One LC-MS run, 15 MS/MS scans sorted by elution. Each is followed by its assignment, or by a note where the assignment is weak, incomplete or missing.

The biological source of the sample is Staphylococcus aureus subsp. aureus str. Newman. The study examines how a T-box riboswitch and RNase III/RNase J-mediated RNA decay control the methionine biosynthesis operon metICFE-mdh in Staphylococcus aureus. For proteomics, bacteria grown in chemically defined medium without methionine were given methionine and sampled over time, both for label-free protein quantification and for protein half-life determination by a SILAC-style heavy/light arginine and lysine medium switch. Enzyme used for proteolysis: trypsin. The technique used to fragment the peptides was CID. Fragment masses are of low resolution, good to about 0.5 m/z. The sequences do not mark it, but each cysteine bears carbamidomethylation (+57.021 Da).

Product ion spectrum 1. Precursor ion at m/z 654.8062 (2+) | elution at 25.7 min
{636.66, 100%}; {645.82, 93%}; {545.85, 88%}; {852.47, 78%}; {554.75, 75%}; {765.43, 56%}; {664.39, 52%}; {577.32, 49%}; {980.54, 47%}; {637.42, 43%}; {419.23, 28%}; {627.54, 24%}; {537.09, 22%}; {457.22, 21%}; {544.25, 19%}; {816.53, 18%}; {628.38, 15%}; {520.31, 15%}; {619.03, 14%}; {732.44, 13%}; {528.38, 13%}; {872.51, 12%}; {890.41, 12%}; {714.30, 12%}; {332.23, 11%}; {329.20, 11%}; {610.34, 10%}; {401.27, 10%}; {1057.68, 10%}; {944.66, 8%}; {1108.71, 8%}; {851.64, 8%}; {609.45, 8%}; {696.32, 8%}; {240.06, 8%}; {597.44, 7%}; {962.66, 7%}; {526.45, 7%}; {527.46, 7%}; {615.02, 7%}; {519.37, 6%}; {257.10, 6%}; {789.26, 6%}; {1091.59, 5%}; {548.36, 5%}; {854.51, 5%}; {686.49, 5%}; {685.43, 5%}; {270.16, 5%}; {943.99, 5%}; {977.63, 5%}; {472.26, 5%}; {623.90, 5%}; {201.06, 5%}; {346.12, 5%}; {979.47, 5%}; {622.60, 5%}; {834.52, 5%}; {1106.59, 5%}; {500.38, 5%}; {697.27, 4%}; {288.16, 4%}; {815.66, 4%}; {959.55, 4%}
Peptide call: AEQQSTSGTSFR[+10.0083]
P(correct): 99%
Peak assignments: 332.23: y2; 419.23: y3; 520.31: y4; 577.32: y5; 664.39: y6; 765.43: y7; 852.47: y8; 980.54: y9; 1108.71: y10; 554.75: y10^2; 201.06: b2; 329.20: b3; 457.22: b4; 544.25: b5; 732.44: b7; 789.26: b8; 890.41: b9; 401.27: y3-18; 834.52: y8-18; 1091.59: y10-17; 610.34: y11-18^2; 714.30: b7-18; 872.51: b9-18; 959.55: b10-18; 1106.59: b11-18; 645.82: p-18^2

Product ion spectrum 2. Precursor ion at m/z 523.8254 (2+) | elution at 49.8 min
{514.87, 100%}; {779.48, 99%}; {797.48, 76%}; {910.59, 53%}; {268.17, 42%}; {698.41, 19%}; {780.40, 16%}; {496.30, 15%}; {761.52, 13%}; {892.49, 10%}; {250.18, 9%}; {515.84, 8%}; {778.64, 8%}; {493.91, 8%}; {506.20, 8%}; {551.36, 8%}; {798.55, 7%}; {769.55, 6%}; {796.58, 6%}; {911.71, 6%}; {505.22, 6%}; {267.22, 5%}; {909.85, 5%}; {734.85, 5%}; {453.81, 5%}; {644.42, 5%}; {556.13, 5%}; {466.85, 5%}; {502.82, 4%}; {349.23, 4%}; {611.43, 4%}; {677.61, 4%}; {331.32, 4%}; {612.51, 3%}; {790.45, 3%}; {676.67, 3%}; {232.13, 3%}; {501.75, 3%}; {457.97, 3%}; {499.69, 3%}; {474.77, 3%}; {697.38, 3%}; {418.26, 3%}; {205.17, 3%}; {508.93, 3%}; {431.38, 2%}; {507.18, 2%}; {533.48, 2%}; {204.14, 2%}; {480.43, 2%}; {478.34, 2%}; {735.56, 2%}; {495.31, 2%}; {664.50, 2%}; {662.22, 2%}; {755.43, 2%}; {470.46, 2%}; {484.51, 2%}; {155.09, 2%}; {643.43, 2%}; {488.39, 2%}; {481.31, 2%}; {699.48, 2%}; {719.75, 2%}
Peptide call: K[+8.0142]IVSDLDLK[+8.0142]
P(correct): 99%
Peak assignments: 155.09: y1; 268.17: y2; 496.30: y4; 611.43: y5; 698.41: y6; 797.48: y7; 910.59: y8; 250.18: b2; 349.23: b3; 551.36: b5; 664.50: b6; 779.48: b7; 892.49: b8; 478.34: y4-18; 232.13: b2-18; 331.32: b3-18; 418.26: b4-18; 761.52: b7-18; 514.87: p-18^2; 699.48: y6 iso1; 780.40: b7 iso1; 798.55: y7 iso1; 911.71: y8 iso1

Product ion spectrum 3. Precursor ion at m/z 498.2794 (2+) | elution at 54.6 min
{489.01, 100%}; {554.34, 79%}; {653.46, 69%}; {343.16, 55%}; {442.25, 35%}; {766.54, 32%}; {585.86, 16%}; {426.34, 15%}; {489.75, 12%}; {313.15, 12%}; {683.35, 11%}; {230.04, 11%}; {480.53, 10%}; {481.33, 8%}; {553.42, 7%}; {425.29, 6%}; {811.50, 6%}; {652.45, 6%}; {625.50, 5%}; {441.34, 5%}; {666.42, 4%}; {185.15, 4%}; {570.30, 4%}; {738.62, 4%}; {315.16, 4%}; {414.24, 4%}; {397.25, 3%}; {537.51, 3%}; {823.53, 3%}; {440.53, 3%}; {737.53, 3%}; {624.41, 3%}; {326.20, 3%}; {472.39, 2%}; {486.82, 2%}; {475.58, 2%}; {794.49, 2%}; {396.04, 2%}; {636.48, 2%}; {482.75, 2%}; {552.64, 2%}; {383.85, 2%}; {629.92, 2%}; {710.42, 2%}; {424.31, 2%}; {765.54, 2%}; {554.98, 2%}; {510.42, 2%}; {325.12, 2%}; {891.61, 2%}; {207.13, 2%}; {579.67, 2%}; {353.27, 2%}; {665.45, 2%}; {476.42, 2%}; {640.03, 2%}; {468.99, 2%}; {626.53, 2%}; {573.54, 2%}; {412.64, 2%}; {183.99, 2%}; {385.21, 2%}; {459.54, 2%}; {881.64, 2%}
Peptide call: NDLVQLQR[+10.0083]
P(correct): 99%
Peak assignments: 185.15: y1; 313.15: y2; 426.34: y3; 554.34: y4; 653.46: y5; 766.54: y6; 230.04: b2; 343.16: b3; 442.25: b4; 570.30: b5; 683.35: b6; 811.50: b7; 636.48: y5-17; 325.12: b3-18; 326.20: b3-17; 424.31: b4-18; 425.29: b4-17; 665.45: b6-18; 666.42: b6-17; 794.49: b7-17; 315.16: a3; 414.24: a4; 489.01: p-18^2

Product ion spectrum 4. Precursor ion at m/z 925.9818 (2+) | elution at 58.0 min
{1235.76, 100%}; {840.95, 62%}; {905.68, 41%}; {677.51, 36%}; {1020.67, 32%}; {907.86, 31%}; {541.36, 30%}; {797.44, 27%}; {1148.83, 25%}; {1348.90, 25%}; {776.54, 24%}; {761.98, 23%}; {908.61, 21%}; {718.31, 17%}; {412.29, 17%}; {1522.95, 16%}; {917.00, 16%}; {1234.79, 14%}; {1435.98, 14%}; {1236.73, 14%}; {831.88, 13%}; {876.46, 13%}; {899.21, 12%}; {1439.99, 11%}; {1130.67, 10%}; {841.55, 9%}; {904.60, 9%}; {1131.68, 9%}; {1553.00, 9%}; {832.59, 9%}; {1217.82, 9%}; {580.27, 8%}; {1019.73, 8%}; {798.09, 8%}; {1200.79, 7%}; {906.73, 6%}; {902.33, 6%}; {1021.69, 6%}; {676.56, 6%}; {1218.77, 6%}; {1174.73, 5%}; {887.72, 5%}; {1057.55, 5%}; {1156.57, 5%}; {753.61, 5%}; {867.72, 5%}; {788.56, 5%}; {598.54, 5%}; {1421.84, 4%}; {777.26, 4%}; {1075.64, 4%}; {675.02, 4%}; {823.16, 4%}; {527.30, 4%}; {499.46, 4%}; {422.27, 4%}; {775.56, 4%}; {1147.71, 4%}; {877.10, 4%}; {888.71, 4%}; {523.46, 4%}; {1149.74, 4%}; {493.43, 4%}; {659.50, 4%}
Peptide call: VASASSLSQDEVK[+8.0142]ELNR[+10.0083]
P(correct): 99%
Peak assignments: 412.29: y3; 541.36: y4; 677.51: y5; 776.54: y6; 905.68: y7; 1020.67: y8; 1148.83: y9; 1235.76: y10; 1348.90: y11; 675.02: y11^2; 1435.98: y12; 1522.95: y13; 761.98: y13^2; 797.44: y14^2; 840.95: y15^2; 876.46: y16^2; 1075.64: b11; 1174.73: b12; 1439.99: b14; 1553.00: b15; 523.46: y4-18; 659.50: y5-18; 887.72: y7-18; 1130.67: y9-18; 1217.82: y10-18; 598.54: b7-18; 1057.55: b11-18; 1156.57: b12-18; 1421.84: b14-18; 917.00: p-18^2; 906.73: y7 iso1; 1021.69: y8 iso1; 1149.74: y9 iso1; 1236.73: y10 iso1

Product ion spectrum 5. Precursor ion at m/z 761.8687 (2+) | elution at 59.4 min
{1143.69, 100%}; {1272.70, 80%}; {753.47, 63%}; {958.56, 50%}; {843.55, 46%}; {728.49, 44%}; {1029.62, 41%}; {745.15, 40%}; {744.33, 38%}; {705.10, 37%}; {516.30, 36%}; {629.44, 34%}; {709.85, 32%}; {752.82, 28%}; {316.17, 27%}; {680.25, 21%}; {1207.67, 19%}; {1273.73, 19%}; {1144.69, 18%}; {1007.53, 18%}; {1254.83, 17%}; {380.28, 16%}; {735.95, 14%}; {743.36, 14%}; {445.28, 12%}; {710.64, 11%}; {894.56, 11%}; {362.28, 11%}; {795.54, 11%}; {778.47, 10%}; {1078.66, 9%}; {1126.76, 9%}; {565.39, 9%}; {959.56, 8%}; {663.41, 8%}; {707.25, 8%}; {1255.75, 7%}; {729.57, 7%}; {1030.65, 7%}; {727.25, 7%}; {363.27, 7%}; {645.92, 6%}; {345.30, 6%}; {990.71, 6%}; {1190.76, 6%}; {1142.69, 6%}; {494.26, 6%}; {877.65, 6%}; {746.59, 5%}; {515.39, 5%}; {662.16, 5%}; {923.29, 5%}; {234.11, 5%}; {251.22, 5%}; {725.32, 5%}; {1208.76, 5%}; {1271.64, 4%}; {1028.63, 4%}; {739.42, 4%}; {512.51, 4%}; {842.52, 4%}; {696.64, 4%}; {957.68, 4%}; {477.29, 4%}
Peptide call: NK[+8.0142]ENADDVIAEMR[+10.0083]
P(correct): 99%
Peak assignments: 316.17: y2; 445.28: y3; 516.30: y4; 629.44: y5; 728.49: y6; 843.55: y7; 958.56: y8; 1029.62: y9; 515.39: y9^2; 1143.69: y10; 1272.70: y11; 705.10: y12^2; 251.22: b2; 380.28: b3; 494.26: b4; 565.39: b5; 680.25: b6; 795.54: b7; 894.56: b8; 1007.53: b9; 1078.66: b10; 1207.67: b11; 234.11: b2-17; 362.28: b3-18; 477.29: b4-17; 663.41: b6-17; 778.47: b7-17; 1190.76: b11-17; 752.82: p-18^2; 729.57: y6 iso1; 959.56: y8 iso1; 1030.65: y9 iso1; 1144.69: y10 iso1; 1208.76: b11 iso1; 1273.73: y11 iso1

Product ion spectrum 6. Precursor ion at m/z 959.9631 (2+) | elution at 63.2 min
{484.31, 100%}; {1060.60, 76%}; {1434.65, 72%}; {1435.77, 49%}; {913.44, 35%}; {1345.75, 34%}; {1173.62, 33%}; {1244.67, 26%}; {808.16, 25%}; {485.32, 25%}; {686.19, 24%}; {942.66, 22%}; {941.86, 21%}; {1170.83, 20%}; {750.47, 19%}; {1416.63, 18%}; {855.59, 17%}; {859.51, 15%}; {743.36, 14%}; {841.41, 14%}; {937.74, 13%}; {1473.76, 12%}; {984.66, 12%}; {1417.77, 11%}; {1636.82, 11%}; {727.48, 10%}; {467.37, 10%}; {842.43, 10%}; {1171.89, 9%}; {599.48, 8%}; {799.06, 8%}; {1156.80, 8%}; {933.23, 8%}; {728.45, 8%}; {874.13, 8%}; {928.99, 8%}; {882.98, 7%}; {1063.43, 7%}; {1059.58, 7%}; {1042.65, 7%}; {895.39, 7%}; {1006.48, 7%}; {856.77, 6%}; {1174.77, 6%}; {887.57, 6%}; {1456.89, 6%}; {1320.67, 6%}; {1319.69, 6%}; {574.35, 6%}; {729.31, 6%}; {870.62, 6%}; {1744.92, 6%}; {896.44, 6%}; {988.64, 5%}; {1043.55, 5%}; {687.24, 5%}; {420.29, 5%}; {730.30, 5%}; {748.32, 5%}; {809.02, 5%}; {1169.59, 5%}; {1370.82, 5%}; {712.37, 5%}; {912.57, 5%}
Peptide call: GPQYQTAIFYTNDHQK[+8.0142]
P(correct): 99%
Peak assignments: 420.29: y3; 750.47: y6; 913.44: y7; 1060.60: y8; 1173.62: y9; 1244.67: y10; 1345.75: y11; 1473.76: y12; 574.35: b5; 859.51: b8; 1006.48: b9; 1169.59: b10; 895.39: y7-18; 1042.65: y8-18; 1456.89: y12-17; 841.41: b8-18; 988.64: b9-18; 1636.82: y13 or b14; 1174.77: y9 iso1

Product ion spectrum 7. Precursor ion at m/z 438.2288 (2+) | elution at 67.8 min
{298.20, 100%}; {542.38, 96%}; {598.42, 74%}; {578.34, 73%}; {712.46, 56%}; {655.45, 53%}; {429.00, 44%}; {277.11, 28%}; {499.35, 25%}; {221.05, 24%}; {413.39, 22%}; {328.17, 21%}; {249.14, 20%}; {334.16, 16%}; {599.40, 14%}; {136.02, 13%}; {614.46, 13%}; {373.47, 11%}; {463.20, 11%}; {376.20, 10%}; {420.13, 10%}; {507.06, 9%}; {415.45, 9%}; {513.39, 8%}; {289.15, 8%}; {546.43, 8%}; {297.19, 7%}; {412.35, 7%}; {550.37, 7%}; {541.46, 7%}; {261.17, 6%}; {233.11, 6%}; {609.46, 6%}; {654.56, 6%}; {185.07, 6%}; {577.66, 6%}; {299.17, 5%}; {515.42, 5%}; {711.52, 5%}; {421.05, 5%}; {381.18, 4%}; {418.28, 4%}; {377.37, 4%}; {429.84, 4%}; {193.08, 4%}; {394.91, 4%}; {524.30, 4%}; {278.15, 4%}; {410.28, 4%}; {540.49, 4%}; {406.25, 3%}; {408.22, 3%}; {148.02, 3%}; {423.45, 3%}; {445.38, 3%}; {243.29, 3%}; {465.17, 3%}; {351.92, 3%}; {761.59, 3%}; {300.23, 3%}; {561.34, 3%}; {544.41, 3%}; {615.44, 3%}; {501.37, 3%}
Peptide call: YGIEDIR[+10.0083]
P(correct): 99%
Peak assignments: 185.07: y1; 298.20: y2; 413.39: y3; 542.38: y4; 655.45: y5; 328.17: y5^2; 712.46: y6; 221.05: b2; 334.16: b3; 463.20: b4; 578.34: b5; 524.30: y4-18; 445.38: b4-18; 193.08: a2; 429.00: p-18^2

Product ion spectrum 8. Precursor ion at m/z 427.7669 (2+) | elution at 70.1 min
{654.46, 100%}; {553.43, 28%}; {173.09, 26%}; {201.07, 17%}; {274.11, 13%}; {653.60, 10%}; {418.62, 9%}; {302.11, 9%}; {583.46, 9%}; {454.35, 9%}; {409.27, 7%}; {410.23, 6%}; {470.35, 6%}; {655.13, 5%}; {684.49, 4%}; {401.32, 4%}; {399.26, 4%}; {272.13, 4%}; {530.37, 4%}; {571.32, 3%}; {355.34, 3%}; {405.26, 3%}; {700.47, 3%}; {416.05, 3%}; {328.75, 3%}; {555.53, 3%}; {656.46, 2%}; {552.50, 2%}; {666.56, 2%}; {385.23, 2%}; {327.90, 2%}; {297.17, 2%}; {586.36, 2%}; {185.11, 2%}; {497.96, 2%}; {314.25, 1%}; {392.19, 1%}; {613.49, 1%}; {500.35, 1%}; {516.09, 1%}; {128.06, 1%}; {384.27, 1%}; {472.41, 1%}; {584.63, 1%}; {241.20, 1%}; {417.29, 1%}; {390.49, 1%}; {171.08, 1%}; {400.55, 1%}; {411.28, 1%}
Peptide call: SIALAMIK[+8.0142]
P(correct): 99%
Peak assignments: 399.26: y3; 470.35: y4; 583.46: y5; 654.46: y6; 327.90: y6^2; 201.07: b2; 272.13: b3; 385.23: b4; 700.47: b7; 173.09: a2; 418.62: p-18^2; 584.63: y5 iso1

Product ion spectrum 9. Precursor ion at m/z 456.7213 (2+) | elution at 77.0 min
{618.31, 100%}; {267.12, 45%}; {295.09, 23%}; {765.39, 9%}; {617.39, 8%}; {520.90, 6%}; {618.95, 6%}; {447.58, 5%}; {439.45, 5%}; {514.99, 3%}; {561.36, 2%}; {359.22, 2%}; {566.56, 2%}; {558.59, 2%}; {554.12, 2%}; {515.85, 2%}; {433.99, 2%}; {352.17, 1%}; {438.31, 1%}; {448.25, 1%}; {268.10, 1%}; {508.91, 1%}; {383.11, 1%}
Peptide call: FFGSDGFK[+8.0142]
P(correct): 99%
Peak assignments: 359.22: y3; 561.36: y5; 618.31: y6; 765.39: y7; 295.09: b2; 352.17: b3; 554.12: b5; 267.12: a2

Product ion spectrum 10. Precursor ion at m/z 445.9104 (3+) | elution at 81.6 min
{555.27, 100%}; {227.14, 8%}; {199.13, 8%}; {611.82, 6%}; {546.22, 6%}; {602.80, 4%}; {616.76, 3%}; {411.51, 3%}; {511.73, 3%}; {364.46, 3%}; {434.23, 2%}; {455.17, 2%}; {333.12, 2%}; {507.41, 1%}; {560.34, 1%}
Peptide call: LLSLEDTLHER[+10.0083]
P(correct): 99%
Peak assignments: 555.27: y9^2; 611.82: y10^2; 227.14: b2; 602.80: y10-18^2; 199.13: a2

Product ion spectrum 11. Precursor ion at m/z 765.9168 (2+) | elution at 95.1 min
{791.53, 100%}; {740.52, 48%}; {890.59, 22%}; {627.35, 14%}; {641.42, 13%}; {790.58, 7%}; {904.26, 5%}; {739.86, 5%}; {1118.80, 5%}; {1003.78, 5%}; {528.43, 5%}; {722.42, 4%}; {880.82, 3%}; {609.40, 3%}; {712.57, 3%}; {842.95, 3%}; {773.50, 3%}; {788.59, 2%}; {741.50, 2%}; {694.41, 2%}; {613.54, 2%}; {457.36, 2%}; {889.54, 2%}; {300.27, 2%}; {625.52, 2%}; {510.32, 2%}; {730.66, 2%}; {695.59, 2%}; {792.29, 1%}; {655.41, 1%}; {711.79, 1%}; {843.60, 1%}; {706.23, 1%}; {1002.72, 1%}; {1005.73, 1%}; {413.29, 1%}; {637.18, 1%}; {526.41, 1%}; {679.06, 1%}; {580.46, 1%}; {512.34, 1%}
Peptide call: ALDIDIVPPAQADGK[+8.0142]
P(correct): 70%
Not ruled out: AIDIDIVPPAQADGK[+8.0142] (30%)
Peak assignments, taking the likeliest candidate: 526.41: y5; 694.41: y7; 791.53: y8; 890.59: y9; 1003.78: y10; 1118.80: y11; 528.43: b5; 641.42: b6; 740.52: b7; 773.50: y8-18; 722.42: b7-18; 613.54: a6; 712.57: a7; 741.50: b7 iso1

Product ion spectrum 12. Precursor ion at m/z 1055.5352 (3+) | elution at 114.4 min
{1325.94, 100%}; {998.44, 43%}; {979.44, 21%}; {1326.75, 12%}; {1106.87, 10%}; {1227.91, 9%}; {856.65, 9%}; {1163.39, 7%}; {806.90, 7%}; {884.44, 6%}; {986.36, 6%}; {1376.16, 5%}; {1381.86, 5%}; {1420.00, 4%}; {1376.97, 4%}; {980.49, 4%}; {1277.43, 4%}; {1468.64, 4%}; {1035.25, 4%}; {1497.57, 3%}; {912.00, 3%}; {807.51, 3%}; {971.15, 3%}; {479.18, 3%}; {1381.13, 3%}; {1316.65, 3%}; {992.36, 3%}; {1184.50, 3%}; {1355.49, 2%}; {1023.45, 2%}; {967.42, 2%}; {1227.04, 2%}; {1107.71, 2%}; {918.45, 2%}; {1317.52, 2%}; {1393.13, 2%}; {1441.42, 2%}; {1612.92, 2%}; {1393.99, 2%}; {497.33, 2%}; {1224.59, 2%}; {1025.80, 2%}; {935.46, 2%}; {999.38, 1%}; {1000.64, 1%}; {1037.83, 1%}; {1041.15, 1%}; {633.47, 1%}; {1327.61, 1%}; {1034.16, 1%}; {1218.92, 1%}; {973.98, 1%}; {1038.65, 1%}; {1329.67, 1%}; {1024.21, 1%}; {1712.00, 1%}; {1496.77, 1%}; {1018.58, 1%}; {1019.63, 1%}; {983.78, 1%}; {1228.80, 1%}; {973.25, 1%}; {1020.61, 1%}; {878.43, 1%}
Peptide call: TAGPSTPVEITGINDVPQAGDR[+10.0083]FVVFSDEK[+8.0142]
P(correct): 99%
Peak assignments: 1316.65: y11; 806.90: y14^2; 856.65: y15^2; 971.15: y17^2; 1106.87: y20^2; 1163.39: y21^2; 1227.91: y22^2; 1277.43: y23^2; 1325.94: y24^2; 884.44: y24^3; 1376.16: y25^2; 1420.00: y26^2; 1468.64: y27^2; 979.44: y27^3; 998.44: y28^3; 1317.52: y11 iso1

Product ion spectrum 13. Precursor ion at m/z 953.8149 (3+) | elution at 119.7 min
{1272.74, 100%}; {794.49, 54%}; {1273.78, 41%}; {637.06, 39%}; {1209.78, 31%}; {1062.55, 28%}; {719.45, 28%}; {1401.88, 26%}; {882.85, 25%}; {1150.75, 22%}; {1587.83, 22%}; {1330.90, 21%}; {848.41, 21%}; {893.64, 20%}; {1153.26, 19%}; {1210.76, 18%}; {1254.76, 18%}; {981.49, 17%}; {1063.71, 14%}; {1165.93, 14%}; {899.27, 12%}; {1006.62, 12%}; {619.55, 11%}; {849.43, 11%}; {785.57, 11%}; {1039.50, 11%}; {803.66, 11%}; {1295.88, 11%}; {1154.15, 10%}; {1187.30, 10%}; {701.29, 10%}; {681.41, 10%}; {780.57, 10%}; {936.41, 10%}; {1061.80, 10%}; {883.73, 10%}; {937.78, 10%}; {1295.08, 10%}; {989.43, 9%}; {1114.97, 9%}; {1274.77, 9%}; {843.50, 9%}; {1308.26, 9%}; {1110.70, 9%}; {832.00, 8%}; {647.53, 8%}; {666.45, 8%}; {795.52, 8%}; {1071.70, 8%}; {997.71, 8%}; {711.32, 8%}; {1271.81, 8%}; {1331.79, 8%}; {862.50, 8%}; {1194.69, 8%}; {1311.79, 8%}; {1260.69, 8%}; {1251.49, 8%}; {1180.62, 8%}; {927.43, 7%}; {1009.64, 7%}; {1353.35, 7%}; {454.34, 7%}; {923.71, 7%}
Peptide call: TVAK[+8.0142]PIDEFTSGGFEPILTESYQADK[+8.0142]
P(correct): 99%
Peak assignments: 719.45: y6; 848.41: y7; 1062.55: y9; 1272.74: y11; 637.06: y11^2; 1401.88: y12; 803.66: y14^2; 832.00: y15^2; 862.50: b8; 1009.64: b9; 1110.70: b10; 1254.76: b12; 1311.79: b13; 1587.83: b15; 794.49: b15^2; 1006.62: b19^2; 1114.97: b21^2; 1295.88: b24^2; 1353.35: b25^2; 1180.62: b11-17; 647.53: b13-18^2; 785.57: b15-18^2; 997.71: b19-18^2; 1187.30: b22-18^2; 849.43: y7 iso1; 1063.71: y9 iso1; 1273.78: y11 iso1

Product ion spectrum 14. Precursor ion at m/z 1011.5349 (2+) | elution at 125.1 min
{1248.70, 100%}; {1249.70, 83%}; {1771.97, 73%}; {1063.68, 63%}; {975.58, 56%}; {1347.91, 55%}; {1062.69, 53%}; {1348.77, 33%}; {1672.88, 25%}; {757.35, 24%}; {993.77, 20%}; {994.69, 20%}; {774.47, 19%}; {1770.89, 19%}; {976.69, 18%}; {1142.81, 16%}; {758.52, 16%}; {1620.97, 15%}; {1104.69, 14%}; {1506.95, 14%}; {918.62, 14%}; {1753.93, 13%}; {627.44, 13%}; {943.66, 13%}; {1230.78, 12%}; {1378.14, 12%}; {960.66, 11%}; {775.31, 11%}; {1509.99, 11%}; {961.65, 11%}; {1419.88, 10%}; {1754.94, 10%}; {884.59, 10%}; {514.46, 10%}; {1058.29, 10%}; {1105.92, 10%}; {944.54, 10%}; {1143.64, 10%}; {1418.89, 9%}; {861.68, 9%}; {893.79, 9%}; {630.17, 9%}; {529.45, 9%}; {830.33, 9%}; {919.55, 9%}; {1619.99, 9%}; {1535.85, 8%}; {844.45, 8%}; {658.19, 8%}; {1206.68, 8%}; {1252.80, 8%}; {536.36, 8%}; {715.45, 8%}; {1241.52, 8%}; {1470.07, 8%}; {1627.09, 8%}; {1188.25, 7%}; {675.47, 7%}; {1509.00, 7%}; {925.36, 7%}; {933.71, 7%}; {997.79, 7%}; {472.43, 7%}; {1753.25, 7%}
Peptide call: FAALNSAVWSGGSFIYVPK[+8.0142]
P(correct): 99%
Peak assignments: 514.46: y4; 627.44: y5; 861.68: y7; 918.62: y8; 975.58: y9; 1062.69: y10; 1248.70: y11; 1347.91: y12; 1418.89: y13; 1619.99: y15; 675.47: b7; 960.66: b9; 1104.69: b11; 1509.00: b15; 1770.89: b17; 844.45: y7-17; 757.35: b8-17; 1753.93: b17-17; 774.47: b8 or y6; 1230.78: y11-18 or b13-18; 919.55: y8 iso1; 976.69: y9 iso1; 1249.70: y11 iso1; 1348.77: y12 iso1; 1419.88: y13 iso1; 1754.94: b17-17 iso1

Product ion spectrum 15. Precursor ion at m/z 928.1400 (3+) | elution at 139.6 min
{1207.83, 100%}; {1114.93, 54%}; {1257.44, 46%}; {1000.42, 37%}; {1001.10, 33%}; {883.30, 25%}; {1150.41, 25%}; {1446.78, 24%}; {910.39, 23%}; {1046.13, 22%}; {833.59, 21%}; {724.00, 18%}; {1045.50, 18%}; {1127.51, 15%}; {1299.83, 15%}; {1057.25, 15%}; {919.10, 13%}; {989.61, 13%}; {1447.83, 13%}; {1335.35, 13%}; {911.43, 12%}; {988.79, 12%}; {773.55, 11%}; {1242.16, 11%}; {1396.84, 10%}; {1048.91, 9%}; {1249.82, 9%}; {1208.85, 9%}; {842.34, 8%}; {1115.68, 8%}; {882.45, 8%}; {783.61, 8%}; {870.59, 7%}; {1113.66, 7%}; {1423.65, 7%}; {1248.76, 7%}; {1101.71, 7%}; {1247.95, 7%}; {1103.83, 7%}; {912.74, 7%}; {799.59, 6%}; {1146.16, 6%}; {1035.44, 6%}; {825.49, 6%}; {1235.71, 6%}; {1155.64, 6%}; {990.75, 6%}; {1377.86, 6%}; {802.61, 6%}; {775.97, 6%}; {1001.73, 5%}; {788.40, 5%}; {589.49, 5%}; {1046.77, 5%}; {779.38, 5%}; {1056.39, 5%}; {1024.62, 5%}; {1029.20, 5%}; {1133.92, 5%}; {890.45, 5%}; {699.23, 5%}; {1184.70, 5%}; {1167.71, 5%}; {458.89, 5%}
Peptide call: VGLVDADIYGFSVPDMMGIDEK[+8.0142]PGIK[+8.0142]
P(correct): 90%
Peak assignments: 802.61: y7; 1446.78: y13; 724.00: y13^2; 773.55: y14^2; 890.45: y16^2; 919.10: y17^2; 1000.42: y18^2; 1057.25: y19^2; 1114.93: y20^2; 1207.83: y22^2; 1257.44: y23^2; 783.61: b8; 1150.41: y21^2 or b11; 1447.83: y13 iso1